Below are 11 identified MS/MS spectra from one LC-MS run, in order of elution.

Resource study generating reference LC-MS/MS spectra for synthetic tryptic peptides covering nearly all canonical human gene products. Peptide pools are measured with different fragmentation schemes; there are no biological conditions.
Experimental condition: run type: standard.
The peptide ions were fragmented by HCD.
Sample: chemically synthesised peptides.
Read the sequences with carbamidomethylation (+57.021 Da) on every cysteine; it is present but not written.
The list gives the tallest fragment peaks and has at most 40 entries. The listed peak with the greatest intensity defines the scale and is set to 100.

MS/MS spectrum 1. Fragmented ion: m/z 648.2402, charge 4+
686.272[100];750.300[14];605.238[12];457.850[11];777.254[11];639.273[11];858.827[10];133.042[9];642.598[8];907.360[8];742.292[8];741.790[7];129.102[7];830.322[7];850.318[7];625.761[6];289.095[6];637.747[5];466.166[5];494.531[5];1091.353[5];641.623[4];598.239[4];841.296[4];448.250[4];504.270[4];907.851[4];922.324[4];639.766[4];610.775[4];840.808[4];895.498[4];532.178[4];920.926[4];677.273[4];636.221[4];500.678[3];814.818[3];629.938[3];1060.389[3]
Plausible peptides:
1. MTHCCSPGCQPTCCRTTCCR: strong, 90%
Calculated monoisotopic mass: 2588.9350 Da
Observed mass: 2588.932 Da
Residues the ladder does not order: M1-S6, T12-R20
Interpreted peaks:
| m/z | ion |
|---|---|
| 133.042 | imm C(cam) |
| 289.095 | int. CQ |
| 457.850 | y10^3 |
| 466.166 | b8^2 |
| 605.238 | y14^3 |
| 637.747 | y9^2 |
| 677.273 | y10-18^2 |
| 686.272 | y10^2 |
| 741.790 | y11-17^2 |
| 742.292 | y11-17^2 M+1 |
| 750.300 | y11^2 |
| 777.254 | b6 |
| 830.322 | y12^2 |
| 850.318 | y13-17^2 |
| 858.827 | y13^2 |
| 907.360 | y14^2 |
| 1091.353 | b9 |

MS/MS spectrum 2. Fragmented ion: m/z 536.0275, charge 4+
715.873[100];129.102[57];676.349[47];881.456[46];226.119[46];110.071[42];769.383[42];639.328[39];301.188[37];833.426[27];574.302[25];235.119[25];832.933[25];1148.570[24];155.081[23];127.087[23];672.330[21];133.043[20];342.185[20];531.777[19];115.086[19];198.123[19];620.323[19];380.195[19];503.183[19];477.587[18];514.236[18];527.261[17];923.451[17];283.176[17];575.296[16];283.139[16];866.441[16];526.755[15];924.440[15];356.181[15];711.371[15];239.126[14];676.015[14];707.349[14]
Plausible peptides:
1. PQGPPPHPGKPQGPPPQEGNK: very strong, 99%
Calculated monoisotopic mass: 2140.0814 Da
Observed mass: 2140.081 Da
Residues the ladder does not order: P1-Q2, P8-K10, P11-Q12, P16-K21
Interpreted peaks:
| m/z | ion |
|---|---|
| 110.071 | imm H |
| 127.087 | int. GP-28 |
| 129.102 | y1-18 |
| 155.081 | int. GP |
| 198.123 | a2 |
| 226.119 | b2 |
| 235.119 | int. PH |
| 283.139 | b3 |
| 283.176 | int. PGK |
| 356.181 | b7^2 |
| 380.195 | b4 |
| 477.587 | y14^3 |
| 531.777 | p-17^4 |
| 574.302 | b6 |
| 620.323 | y18^3 |
| 639.328 | y19^3 |
| 672.330 | y6 |
| 707.349 | y14-17^2 |
| 711.371 | b7 |
| 715.873 | y14^2 |
| 769.383 | y7 |
| 832.933 | y16^2 |
| 866.441 | y8 |
| 881.456 | y17^2 |
| 923.451 | y9 |
| 1148.570 | y11 |

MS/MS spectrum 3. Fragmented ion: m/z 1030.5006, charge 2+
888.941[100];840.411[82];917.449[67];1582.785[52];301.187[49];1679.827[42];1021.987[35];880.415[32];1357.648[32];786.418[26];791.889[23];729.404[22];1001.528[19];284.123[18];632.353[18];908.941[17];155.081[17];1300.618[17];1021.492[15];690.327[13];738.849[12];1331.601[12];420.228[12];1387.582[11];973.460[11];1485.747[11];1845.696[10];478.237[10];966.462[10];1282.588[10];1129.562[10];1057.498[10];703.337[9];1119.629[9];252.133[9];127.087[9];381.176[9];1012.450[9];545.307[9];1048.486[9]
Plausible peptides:
1. PEGPPPQGGNQSQGPPPHPGK: very strong, 99%
Calculated monoisotopic mass: 2058.9872 Da
Observed mass: 2058.987 Da
Residues the ladder does not order: P1-E2, G9-N10, S12-Q13, P16-H18, P19-K21
Interpreted peaks:
| m/z | ion |
|---|---|
| 127.087 | int. GP-28 |
| 155.081 | int. GP |
| 252.133 | int. GPP |
| 284.123 | b3 |
| 301.187 | y3 |
| 381.176 | b4 |
| 478.237 | b5 |
| 632.353 | y6 |
| 703.337 | b7 |
| 729.404 | y7 |
| 786.418 | y8 |
| 791.889 | y16^2 |
| 840.411 | y17^2 |
| 880.415 | b18^2 |
| 888.941 | y18^2 |
| 908.941 | y19-17^2 |
| 917.449 | y19^2 |
| 973.460 | y20-17^2 |
| 1001.528 | y10 |
| 1021.492 | p-18^2 |
| 1021.987 | p-17^2 |
| 1129.562 | y11 |
| 1300.618 | y13 |
| 1331.601 | b14 |
| 1357.648 | y14 |
| 1485.747 | y15 |
| 1582.785 | y16 |
| 1679.827 | y17 |

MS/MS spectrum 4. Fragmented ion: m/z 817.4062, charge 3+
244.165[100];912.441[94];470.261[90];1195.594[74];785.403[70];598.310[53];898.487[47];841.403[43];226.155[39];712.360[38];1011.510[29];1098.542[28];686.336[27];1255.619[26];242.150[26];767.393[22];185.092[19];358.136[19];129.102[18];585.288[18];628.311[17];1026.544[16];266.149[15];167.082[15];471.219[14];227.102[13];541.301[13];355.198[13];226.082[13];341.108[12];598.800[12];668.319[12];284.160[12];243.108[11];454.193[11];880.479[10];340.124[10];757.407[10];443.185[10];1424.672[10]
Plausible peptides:
1. PKTEETVLQNDPSVAENGAPEPK: very strong, 99%
Calculated monoisotopic mass: 2449.1973 Da
Observed mass: 2449.197 Da
Residues the ladder does not order: P1-K2, T3-E5, N10-D11, N17-G18, P20-E21, P22-K23
Interpreted peaks:
| m/z | ion |
|---|---|
| 129.102 | y1-18 |
| 167.082 | int. PS-18 |
| 185.092 | int. PS |
| 226.155 | b2 |
| 227.102 | int. PE |
| 242.150 | int. LQ |
| 243.108 | int. QN |
| 244.165 | y2 |
| 266.149 | int. PSV-18 |
| 284.160 | int. PSV |
| 355.198 | y3-18 |
| 358.136 | int. QND |
| 470.261 | y4 |
| 471.219 | int. LQND |
| 541.301 | y5 |
| 585.288 | b5 |
| 628.311 | b11^2 |
| 668.319 | b6-18 |
| 686.336 | b6 |
| 712.360 | y7 |
| 757.407 | a7 |
| 767.393 | b7-18 |
| 785.403 | b7 |
| 841.403 | y8 |
| 880.479 | b8-18 |
| 898.487 | b8 |
| 912.441 | y9 |
| 1011.510 | y10 |
| 1026.544 | b9 |
| 1098.542 | y11 |
| 1195.594 | y12 |
| 1255.619 | b11 |
| 1424.672 | y14 |

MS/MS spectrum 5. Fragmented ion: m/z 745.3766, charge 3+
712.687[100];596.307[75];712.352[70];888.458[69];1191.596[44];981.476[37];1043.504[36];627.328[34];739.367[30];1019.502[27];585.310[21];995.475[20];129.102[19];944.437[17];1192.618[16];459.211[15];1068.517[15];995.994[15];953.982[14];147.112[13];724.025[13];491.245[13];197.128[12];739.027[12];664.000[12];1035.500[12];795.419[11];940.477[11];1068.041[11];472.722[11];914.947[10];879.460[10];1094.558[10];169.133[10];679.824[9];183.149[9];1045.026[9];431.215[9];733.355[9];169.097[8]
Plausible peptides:
1. VPMMPKEMVPLGESHSHSLK: very strong, 99%
Calculated monoisotopic mass: 2233.1058 Da
Observed mass: 2233.108 Da
Residues the ladder does not order: P5-M8, G12-E13, S14-L19
Interpreted peaks:
| m/z | ion |
|---|---|
| 129.102 | y1-18 |
| 147.112 | y1 |
| 169.133 | a2 |
| 197.128 | b2 |
| 431.215 | a4 |
| 459.211 | b4 |
| 472.722 | b8^2 |
| 491.245 | y9^2 |
| 585.310 | int. PKEMV |
| 596.307 | y11^2 |
| 627.328 | b11^2 |
| 712.352 | y19^3 |
| 712.687 | y19^3 M+1 |
| 739.367 | p-18^3 |
| 795.419 | y7 |
| 879.460 | y16-18^2 |
| 888.458 | y16^2 |
| 944.437 | b8 |
| 953.982 | y17^2 |
| 981.476 | y9 |
| 1019.502 | y18^2 |
| 1035.500 | b19-18^2 |
| 1043.504 | b9 |
| 1068.041 | y19^2 |
| 1094.558 | y10 |
| 1191.596 | y11 |

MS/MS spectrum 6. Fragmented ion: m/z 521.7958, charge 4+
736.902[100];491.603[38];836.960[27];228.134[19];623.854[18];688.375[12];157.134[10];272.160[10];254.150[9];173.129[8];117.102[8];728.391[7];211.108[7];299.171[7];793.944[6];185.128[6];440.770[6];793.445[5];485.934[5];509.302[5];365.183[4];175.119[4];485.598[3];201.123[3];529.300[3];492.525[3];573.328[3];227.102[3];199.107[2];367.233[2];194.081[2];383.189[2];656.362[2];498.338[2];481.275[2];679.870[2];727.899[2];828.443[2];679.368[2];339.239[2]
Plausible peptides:
1. VQALSLPETQHPERPLLR: very strong, 99%
Calculated monoisotopic mass: 2083.1538 Da
Observed mass: 2083.154 Da
Residues the ladder does not order: V1-Q2, P12-R14, P15-L17
Interpreted peaks:
| m/z | ion |
|---|---|
| 157.134 | int. AL-28 |
| 173.129 | int. LS-28 |
| 175.119 | y1 |
| 185.128 | int. AL |
| 199.107 | int. PE-28 |
| 201.123 | int. LS |
| 211.108 | b2-17 |
| 227.102 | int. PE |
| 228.134 | b2 |
| 254.150 | int. ALS-18 |
| 272.160 | int. ALS |
| 299.171 | b3 |
| 440.770 | y7^2 |
| 481.275 | b5-18 |
| 491.603 | y12^3 |
| 498.338 | y4 |
| 509.302 | y8^2 |
| 529.300 | y13^3 |
| 573.328 | y9^2 |
| 623.854 | y10^2 |
| 679.368 | y11-18^2 |
| 679.870 | y11-18^2 M+1 |
| 688.375 | y11^2 |
| 727.899 | y12-18^2 |
| 728.391 | y12-17^2 |
| 736.902 | y12^2 |
| 793.445 | y13^2 |
| 793.944 | y13^2 M+1 |
| 828.443 | y14-17^2 |
| 836.960 | y14^2 |

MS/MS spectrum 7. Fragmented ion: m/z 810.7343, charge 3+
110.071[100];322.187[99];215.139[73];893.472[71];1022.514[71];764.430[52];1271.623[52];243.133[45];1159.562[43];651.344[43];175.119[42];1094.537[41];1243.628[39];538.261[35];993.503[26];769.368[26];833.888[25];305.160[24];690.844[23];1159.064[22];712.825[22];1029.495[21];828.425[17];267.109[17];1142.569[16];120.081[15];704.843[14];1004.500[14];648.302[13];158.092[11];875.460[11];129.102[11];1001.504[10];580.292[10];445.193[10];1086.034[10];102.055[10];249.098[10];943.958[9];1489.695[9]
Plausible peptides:
1. LESDVQRISNEHEELISEFR: very strong, 99%
Calculated monoisotopic mass: 2429.1823 Da
Observed mass: 2429.181 Da
Residues the ladder does not order: S3-D4, V5-R7, S9-N10, S17-E18
Interpreted peaks:
| m/z | ion |
|---|---|
| 102.055 | imm E |
| 110.071 | imm H |
| 120.081 | imm F |
| 158.092 | y1-17 |
| 175.119 | y1 |
| 215.139 | a2 |
| 243.133 | b2 |
| 249.098 | int. EH-18 |
| 267.109 | int. EH |
| 305.160 | y2-17 |
| 322.187 | y2 |
| 445.193 | b4 |
| 538.261 | y4 |
| 580.292 | y9^2 |
| 651.344 | y5 |
| 704.843 | b12^2 |
| 764.430 | y6 |
| 769.368 | b13^2 |
| 828.425 | b7 |
| 833.888 | b14^2 |
| 875.460 | y7-18 |
| 893.472 | y7 |
| 993.503 | y16^2 |
| 1004.500 | y8-18 |
| 1022.514 | y8 |
| 1086.034 | y18-17^2 |
| 1094.537 | y18^2 |
| 1142.569 | b10 |
| 1159.064 | y19^2 |
| 1159.562 | y9 |
| 1243.628 | a11 |
| 1271.623 | b11 |
| 1489.695 | y12 |

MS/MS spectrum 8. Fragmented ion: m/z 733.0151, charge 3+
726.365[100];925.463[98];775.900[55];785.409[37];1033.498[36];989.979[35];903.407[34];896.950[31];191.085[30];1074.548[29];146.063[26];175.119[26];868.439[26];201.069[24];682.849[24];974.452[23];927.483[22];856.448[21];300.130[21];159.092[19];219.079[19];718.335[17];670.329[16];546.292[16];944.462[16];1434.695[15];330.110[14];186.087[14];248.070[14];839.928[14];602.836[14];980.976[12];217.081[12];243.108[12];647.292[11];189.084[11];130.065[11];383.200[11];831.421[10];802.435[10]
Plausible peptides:
1. MSEGGGQVSCIFAAPTRLCR: very strong, 99%
Calculated monoisotopic mass: 2196.0238 Da
Observed mass: 2196.023 Da
Residues the ladder does not order: F12-A14, P15-C19
Interpreted peaks:
| m/z | ion |
|---|---|
| 175.119 | y1 |
| 186.087 | int. GQ |
| 191.085 | a2 |
| 201.069 | b2-18 |
| 217.081 | int. SE |
| 219.079 | b2 |
| 243.108 | int. GGQ |
| 248.070 | int. SC |
| 300.130 | int. GGGQ |
| 330.110 | b3-18 |
| 546.292 | y9^2 |
| 602.836 | y10^2 |
| 682.849 | y11^2 |
| 726.365 | y12^2 |
| 775.900 | y13^2 |
| 785.409 | y6-17 |
| 802.435 | y6 |
| 831.421 | y14-17^2 |
| 839.928 | y14^2 |
| 856.448 | y7-17 |
| 868.439 | y15^2 |
| 896.950 | y16^2 |
| 925.463 | y17^2 |
| 927.483 | y8-17 |
| 980.976 | y18-18^2 |
| 989.979 | y18^2 |
| 1033.498 | y19^2 |
| 1074.548 | y9-17 |
| 1434.695 | y12-17 |

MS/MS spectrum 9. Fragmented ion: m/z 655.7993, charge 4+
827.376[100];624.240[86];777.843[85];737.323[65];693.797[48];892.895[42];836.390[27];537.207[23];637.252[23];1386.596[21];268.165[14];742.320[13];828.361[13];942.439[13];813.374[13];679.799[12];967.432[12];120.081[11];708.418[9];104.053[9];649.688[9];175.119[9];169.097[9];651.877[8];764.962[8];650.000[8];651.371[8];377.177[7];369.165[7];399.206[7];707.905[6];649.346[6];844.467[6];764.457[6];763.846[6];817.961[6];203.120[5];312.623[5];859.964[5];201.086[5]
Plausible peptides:
1. SNEVHHFFCDIPAVMVLSCSDR: very strong, 99%
Calculated monoisotopic mass: 2619.1668 Da
Observed mass: 2619.168 Da
Residues the ladder does not order: S1-D10, S20-D21
Interpreted peaks:
| m/z | ion |
|---|---|
| 104.053 | imm M |
| 120.081 | imm F |
| 169.097 | int. PA |
| 175.119 | y1 |
| 268.165 | int. PAV |
| 312.623 | y5^2 |
| 369.165 | y6^2 |
| 377.177 | y3 |
| 399.206 | int. PAVM |
| 537.207 | y4 |
| 624.240 | y5 |
| 637.252 | b10^2 |
| 693.797 | b11^2 |
| 737.323 | y6 |
| 742.320 | b12^2 |
| 777.843 | b13^2 |
| 827.376 | b14^2 |
| 836.390 | y7 |
| 892.895 | b15^2 |
| 967.432 | y8 |
| 1386.596 | b11 |

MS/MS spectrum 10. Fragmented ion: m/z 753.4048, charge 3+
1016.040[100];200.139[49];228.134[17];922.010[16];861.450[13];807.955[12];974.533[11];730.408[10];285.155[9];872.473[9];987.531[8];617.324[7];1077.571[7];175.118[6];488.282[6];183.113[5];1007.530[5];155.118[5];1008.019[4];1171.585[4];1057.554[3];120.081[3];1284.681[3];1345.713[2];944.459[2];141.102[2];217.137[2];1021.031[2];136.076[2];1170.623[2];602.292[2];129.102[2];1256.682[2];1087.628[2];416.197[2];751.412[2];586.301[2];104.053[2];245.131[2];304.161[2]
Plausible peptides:
1. NIGMVEIRGNSIIMLEALER: very strong, 99%
Calculated monoisotopic mass: 2257.1923 Da
Observed mass: 2257.193 Da
Residues the ladder does not order: N1-I2, G9-S11, A17-L18
Interpreted peaks:
| m/z | ion |
|---|---|
| 104.053 | imm M |
| 175.118 | y1 |
| 200.139 | a2 |
| 217.137 | int. IM-28 |
| 228.134 | b2 |
| 245.131 | int. IM |
| 285.155 | b3 |
| 304.161 | y2 |
| 416.197 | b4 |
| 488.282 | y4 |
| 586.301 | b11^2 |
| 617.324 | y5 |
| 730.408 | y6 |
| 751.412 | y13^2 |
| 807.955 | y14^2 |
| 861.450 | y7 |
| 872.473 | y15^2 |
| 922.010 | y16^2 |
| 974.533 | y8 |
| 987.531 | y17^2 |
| 1007.530 | y18-17^2 |
| 1016.040 | y18^2 |
| 1087.628 | y9 |
| 1171.585 | b11 |
| 1256.682 | a12 |
| 1284.681 | b12 |
| 1345.713 | y12 |

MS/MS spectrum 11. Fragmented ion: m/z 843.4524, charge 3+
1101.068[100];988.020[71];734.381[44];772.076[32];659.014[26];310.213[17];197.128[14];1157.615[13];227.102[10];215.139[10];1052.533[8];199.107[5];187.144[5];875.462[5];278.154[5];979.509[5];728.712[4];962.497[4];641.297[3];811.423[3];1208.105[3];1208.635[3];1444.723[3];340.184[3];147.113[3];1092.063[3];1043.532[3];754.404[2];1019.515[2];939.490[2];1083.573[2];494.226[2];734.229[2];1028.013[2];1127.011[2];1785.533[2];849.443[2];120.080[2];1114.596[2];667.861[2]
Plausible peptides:
1. LTLPEPQQDEILQRLLFSEMK: very strong, 99%
Calculated monoisotopic mass: 2527.3356 Da
Observed mass: 2527.335 Da
Residues the ladder does not order: L1-T2, D9-L16, S18-E19
Interpreted peaks:
| m/z | ion |
|---|---|
| 120.080 | imm F |
| 147.113 | y1 |
| 187.144 | a2 |
| 197.128 | b2-18 |
| 199.107 | int. PE-28 |
| 215.139 | b2 |
| 227.102 | int. PE |
| 278.154 | y2 |
| 310.213 | b3-18 |
| 340.184 | int. LPE |
| 494.226 | y4 |
| 641.297 | y5 |
| 734.381 | y18^3 |
| 772.076 | y19^3 |
| 811.423 | y13^2 |
| 849.443 | y7-18 |
| 875.462 | y14^2 |
| 939.490 | y15^2 |
| 979.509 | y16-17^2 |
| 988.020 | y16^2 |
| 1043.532 | y17-18^2 |
| 1052.533 | y17^2 |
| 1092.063 | y18-18^2 |
| 1101.068 | y18^2 |
| 1157.615 | y19^2 |